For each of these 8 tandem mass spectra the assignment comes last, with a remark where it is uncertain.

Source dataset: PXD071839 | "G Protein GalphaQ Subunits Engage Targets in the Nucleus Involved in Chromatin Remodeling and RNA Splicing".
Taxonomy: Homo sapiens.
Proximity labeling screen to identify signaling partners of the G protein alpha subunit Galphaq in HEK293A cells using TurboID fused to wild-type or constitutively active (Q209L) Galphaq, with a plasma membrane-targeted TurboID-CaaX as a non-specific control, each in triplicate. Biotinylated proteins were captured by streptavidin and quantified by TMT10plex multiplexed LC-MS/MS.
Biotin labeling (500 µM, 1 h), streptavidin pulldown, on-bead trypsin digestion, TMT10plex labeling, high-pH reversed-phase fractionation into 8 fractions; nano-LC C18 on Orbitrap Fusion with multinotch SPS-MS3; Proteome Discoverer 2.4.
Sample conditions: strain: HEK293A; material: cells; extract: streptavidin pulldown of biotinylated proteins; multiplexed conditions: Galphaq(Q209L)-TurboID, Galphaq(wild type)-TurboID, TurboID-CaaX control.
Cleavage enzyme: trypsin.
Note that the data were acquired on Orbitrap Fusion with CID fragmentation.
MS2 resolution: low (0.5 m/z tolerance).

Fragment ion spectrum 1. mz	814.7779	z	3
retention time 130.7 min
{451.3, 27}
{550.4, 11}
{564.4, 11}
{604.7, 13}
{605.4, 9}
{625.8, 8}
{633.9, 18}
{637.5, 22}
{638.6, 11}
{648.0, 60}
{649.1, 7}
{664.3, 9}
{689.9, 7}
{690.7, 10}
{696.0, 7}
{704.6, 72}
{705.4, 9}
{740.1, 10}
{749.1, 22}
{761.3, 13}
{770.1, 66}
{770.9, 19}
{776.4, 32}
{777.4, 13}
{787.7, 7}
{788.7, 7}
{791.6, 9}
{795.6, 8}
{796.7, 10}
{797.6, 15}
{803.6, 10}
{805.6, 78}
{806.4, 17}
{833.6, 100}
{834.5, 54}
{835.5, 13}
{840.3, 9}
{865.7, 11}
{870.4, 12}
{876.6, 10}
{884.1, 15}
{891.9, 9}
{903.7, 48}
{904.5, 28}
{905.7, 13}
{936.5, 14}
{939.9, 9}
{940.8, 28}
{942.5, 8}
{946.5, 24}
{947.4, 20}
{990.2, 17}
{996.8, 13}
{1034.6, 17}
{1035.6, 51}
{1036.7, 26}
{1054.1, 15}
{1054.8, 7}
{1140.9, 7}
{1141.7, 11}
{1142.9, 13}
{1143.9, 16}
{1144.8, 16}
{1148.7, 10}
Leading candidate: (tmtpro)-GMAPN(deam)GLPNHIMAPVWK(tmtpro)
Est. probability: 90%
Species: Homo sapiens
Precursor neutral mass: 2441.312 Da
What each peak is: y4 (833.6) | y11^2+ or b13^2+ (805.6) | b11^2+ (704.6) | b12^2+ (770.1) | b10^2+ (648.0) | y4 isotope (834.5) | y6 (1035.6) | b15^2+ (903.7) | b5 (776.4) | y5 (904.5) | y1 (451.3) | y6 isotope (1036.7) | b7 (946.5) | y2 (637.5) | y10^2+ (749.1) | b5 isotope (777.4) | y5 isotope (905.7) | b16^2+ (996.8) | b3 (564.4) | y2 isotope (638.6) | y7 (1148.7)

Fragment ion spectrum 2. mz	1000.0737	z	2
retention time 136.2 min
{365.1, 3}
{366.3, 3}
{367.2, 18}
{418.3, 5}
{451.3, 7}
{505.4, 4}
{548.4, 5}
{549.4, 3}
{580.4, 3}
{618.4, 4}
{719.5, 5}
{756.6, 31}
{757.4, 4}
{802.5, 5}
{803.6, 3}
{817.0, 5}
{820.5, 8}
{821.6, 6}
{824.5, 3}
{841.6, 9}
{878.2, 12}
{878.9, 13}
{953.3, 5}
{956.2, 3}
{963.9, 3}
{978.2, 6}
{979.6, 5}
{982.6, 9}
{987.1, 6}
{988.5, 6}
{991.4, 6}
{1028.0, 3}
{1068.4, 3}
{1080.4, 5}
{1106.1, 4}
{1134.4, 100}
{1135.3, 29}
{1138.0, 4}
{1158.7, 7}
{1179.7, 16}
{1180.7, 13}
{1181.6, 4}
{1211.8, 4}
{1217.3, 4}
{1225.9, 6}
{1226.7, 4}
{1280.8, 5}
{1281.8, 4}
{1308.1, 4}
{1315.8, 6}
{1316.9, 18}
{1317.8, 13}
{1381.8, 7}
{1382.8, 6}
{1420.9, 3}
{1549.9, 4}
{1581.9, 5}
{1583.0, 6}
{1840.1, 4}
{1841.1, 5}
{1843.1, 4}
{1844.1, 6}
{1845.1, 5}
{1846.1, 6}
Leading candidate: (tmtpro)-LSITTPEEMIEK(tmtpro)
Est. probability: 90%
Species: Homo sapiens
Precursor neutral mass: 1998.133 Da
What each peak is: y7 (1179.7) | y7 isotope (1180.7) | b5 (820.5) | y9 (1381.8) | y1 (451.3) | y9 isotope (1382.8) | y11 (1581.9) | b5-H2O (802.5) | b1 (418.3) | y8 (1280.8) | b4 (719.5) | b3 (618.4) | b2 (505.4) | y8 isotope (1281.8) | y4 (824.5) | y2 (580.4)

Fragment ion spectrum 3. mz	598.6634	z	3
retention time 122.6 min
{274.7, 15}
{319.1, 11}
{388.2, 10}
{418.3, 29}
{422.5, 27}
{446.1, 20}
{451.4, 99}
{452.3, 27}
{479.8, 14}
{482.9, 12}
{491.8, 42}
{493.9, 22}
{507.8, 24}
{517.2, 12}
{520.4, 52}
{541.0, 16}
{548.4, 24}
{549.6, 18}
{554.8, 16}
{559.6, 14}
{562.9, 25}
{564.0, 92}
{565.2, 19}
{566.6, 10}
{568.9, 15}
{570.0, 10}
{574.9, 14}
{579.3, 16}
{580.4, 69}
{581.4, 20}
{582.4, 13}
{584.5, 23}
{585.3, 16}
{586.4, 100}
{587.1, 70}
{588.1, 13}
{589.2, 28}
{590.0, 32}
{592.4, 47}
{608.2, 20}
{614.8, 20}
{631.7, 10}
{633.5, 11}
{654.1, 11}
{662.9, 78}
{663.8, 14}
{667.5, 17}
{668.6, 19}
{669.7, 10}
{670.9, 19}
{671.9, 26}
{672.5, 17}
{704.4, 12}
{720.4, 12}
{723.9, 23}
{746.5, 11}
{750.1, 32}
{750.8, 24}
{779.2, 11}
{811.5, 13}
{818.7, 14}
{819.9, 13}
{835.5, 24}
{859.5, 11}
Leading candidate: (tmtpro)-TIANMFGSSEK(tmtpro) isolated at M+1
Est. probability: 99%
Species: Homo sapiens
Precursor neutral mass: 1792.968 Da (M+1 peak)
What each peak is: y1 (451.4) | b8^2+ (564.0) | b10-H2O^2+ (662.9) | y2 (580.4) | b7^2+ (520.4) | precursor-H2O^3+ (592.4) | b6^2+ (491.8) | b5^2+ (418.3) | y1 isotope (452.3) | b10^2+ (671.9) | b5 (835.5) | y2 isotope (581.4) | y3 (667.5) | y6^2+ (479.8) | y5 (811.5) | b4 (704.4)

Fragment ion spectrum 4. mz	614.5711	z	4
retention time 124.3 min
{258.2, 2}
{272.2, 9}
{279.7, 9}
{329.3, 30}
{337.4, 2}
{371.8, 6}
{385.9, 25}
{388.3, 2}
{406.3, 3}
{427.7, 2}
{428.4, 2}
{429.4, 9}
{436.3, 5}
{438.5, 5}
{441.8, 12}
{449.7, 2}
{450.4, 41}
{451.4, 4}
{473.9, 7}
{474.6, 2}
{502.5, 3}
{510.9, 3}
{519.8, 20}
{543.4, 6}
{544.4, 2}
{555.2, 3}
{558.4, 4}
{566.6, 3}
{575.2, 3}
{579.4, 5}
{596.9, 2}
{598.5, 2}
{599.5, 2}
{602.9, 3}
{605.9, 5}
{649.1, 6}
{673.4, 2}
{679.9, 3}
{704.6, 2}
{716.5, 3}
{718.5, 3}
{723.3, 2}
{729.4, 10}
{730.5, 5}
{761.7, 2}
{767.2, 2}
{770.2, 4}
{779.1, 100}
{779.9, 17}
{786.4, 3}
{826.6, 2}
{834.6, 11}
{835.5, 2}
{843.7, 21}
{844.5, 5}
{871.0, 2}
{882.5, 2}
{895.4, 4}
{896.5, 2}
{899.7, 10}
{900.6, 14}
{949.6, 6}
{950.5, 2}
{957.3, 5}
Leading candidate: (tmtpro)-THNLEPYFESFIN(deam)NLRR
Est. probability: 98%
Species: Homo sapiens
Precursor neutral mass: 2454.255 Da
What each peak is: y12^2+ (779.1) | b5^2+ (450.4) | b3^2+ (329.3) | b4^2+ (385.9) | y13^2+ (843.7) | y12^3+ (519.8) | y13-H2O^2+ (834.6) | y14^2+ or b5 (899.7) | b2^2+ (272.2) | y4^2+ (279.7) | b2 (543.4) | b13^2+ (949.6) | y10^2+ (649.1) | y4 (558.4) | y8^2+ (510.9) | b1 (406.3) | b9^2+ (718.5) | y6 (786.4) | b5-NH3 (882.5) | b2 isotope (544.4)

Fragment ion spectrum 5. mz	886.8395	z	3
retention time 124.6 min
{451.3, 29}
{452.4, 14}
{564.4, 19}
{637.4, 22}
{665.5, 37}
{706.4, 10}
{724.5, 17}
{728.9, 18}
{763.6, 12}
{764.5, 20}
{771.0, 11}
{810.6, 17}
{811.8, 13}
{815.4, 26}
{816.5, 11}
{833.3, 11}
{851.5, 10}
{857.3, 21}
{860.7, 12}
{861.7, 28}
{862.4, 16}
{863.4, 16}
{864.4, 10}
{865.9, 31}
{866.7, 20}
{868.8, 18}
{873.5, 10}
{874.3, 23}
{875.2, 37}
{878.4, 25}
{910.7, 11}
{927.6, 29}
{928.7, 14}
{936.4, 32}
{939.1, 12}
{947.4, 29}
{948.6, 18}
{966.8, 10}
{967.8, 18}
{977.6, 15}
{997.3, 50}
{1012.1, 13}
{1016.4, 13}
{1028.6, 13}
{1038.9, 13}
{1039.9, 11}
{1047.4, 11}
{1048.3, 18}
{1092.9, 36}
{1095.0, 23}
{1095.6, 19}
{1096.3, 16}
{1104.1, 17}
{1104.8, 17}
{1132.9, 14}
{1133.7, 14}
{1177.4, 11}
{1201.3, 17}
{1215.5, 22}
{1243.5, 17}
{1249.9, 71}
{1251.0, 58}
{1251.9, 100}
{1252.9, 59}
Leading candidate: (tmtpro)-FQGSPDK(tmtpro)FNTYVTLK(tmtpro) isolated at M+1
Est. probability: 90%
Competing matches: (tmtpro)-FQGSPDK(tmtpro)FN(deam)TYVTLK(tmtpro) (10%)
The 1 Da shift has two readings: isotope or deamidation.
Species: Homo sapiens
Precursor neutral mass: 2657.497 Da (M+1 peak)
What each peak is under the best match: b12^2+ (997.3) | y3 (665.5) | b6 (936.4) | b10^2+ (865.9) | y1 (451.3) | y5 (927.6) | y9^2+ (861.7) | b9^2+ (815.4) | b3 (637.4) | y4 (764.5) | y2 (564.4) | y11^2+ (967.8) | b14^2+ or y14^2+ (1104.1) | b4 (724.5) | y5 isotope (928.7) | y6 (1028.6) | b4-H2O (706.4)

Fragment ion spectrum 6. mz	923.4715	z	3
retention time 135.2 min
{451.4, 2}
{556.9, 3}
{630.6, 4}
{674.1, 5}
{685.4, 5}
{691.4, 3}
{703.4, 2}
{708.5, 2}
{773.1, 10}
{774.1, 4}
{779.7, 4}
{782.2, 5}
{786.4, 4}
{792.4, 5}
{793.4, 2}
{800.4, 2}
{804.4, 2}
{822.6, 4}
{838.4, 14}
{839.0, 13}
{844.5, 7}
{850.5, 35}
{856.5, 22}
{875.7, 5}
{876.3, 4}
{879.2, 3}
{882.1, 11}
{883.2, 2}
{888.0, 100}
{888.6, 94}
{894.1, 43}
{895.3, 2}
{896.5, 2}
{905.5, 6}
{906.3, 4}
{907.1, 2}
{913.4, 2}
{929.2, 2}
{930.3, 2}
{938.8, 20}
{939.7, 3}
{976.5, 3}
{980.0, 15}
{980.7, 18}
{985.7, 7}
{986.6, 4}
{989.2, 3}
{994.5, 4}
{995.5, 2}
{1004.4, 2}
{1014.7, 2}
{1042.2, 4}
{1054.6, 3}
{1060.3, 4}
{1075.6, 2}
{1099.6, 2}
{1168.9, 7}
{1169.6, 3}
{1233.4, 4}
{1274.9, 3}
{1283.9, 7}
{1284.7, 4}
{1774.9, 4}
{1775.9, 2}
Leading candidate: (tmtpro)-APQVTESIESSELVTTC(cam)QAETLA
Est. probability: 60%
Precursor neutral mass: 2767.393 Da
What each peak is: b14^2+ (888.0) | b15^2+ (938.8) | b16-H2O^2+ (980.0) | b13^2+ (838.4) | b12-H2O^2+ (773.1) | b19^2+ (1168.9) | b21^2+ (1283.9) | y7 (792.4) | b14 (1774.9) | y9 (994.5) | b16^2+ (989.2) | y9-H2O (976.5) | b11-H2O^2+ (708.5) | b6-NH3 (913.4) | b14 isotope (1775.9) | y7 isotope (793.4) | y9 isotope (995.5)

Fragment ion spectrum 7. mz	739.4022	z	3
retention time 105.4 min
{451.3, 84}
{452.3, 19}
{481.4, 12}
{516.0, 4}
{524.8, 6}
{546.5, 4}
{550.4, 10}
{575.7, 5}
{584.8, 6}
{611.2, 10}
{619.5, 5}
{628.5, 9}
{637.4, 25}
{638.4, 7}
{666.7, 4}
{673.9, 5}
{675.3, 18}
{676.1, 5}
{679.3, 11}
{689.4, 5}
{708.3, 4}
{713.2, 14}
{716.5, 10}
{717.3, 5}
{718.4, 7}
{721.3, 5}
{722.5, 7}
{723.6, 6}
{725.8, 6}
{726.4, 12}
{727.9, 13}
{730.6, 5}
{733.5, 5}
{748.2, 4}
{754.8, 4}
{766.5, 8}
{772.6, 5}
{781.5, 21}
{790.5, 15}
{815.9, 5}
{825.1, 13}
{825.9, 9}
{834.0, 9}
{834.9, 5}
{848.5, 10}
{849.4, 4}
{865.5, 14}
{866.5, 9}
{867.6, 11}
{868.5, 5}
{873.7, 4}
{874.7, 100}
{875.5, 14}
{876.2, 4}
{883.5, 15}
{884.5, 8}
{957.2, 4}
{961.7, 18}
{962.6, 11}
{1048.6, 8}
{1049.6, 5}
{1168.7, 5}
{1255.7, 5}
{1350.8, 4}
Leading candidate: (tmtpro)-AASSLNLSN(deam)GETESVK(tmtpro)
Est. probability: 95%
Species: Homo sapiens
Precursor neutral mass: 2215.185 Da
What each peak is: b15-H2O^2+ (874.7) | y1 (451.3) | y3 (637.4) | b13-H2O^2+ (781.5) | y1 isotope (452.3) | b7 (961.7) | b11^2+ (675.3) | b13^2+ (790.5) | b15^2+ (883.5) | b14-H2O^2+ (825.1) | b7^2+ (481.4) | y5 (867.6) | b7 isotope (962.6) | y2 (550.4) | b10^2+ (611.2) | b5-H2O (716.5) | b6 (848.5) | y9^2+ (628.5) | b14^2+ (834.0) | y4 (766.5) | b8 (1048.6) | y3 isotope (638.4) | y8^2+ (584.8) | b8^2+ (524.8) | b8 isotope (1049.6) | y9 (1255.7) | y5 isotope (868.5) | y8 (1168.7)

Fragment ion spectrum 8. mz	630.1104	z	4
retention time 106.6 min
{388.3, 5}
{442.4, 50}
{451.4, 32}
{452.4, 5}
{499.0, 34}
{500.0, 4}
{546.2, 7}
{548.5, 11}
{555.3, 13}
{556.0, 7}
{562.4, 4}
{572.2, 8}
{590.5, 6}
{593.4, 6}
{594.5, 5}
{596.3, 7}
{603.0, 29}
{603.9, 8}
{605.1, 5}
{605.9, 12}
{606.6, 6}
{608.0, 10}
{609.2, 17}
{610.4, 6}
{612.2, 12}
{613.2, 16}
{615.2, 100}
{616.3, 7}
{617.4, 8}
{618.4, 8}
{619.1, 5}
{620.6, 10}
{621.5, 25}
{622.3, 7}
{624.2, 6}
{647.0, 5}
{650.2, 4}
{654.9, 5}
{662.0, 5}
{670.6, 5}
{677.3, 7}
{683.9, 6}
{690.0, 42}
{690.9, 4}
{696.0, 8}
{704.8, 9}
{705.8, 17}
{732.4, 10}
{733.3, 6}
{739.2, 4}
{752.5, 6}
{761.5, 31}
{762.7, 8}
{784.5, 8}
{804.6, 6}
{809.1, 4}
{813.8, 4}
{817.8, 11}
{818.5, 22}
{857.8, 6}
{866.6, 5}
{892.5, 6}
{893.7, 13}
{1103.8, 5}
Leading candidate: (tmtpro)-VNDVC(cam)TN(deam)GQDLIK(tmtpro)K(tmtpro)
Est. probability: 70%
Competing matches: (tmtpro)-VNDVC(cam)TNGQ(deam)DLIK(tmtpro)K(tmtpro) (20%)
The peaks do not settle the modification site.
Species: Homo sapiens
Precursor neutral mass: 2516.412 Da
What each peak is under the best match: b3-H2O (615.2) | y2^2+ (442.4) | y3^2+ (499.0) | y1 (451.4) | b11^2+ (761.5) | y7^2+ or y13^3+ (705.8) | y5^2+ (613.2) | b7^2+ or y4^2+ (555.3) | y10^2+ (893.7) | b12^2+ (817.8) | b4 (732.4) | b10^2+ (704.8) | b5 (892.5) | y1 isotope (452.4) | y2-NH3 (866.6)